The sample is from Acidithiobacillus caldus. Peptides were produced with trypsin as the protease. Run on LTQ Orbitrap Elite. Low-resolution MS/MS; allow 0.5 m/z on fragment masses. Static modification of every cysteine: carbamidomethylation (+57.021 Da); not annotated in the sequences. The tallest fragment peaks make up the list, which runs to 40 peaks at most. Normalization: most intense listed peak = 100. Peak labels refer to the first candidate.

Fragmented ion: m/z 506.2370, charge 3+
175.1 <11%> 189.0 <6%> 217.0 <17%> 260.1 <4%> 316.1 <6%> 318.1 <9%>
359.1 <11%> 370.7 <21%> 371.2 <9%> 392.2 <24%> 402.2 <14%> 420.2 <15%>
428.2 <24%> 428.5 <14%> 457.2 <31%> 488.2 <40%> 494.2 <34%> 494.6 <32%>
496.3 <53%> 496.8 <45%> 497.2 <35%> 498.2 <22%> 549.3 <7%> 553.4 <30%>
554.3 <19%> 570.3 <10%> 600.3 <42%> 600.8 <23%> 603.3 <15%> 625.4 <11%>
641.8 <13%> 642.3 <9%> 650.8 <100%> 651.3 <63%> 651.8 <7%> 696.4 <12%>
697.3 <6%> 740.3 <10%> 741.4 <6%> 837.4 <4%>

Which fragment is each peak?
175.1: y1 | 402.2: y3 | 359.1: y6 2+ | 600.3: y10 2+ | 650.8: y11 2+ | 217.0: b2 | 318.1: b3 | 494.2: b9 2+ | 641.8: y11-H2O 2+ | 553.4: b5-H2O | 392.2: b7-H2O 2+ | 549.3: b10-H2O 2+ | 189.0: a2

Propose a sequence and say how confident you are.
SETPRDDDAQQVR
Confidence: very high, 99%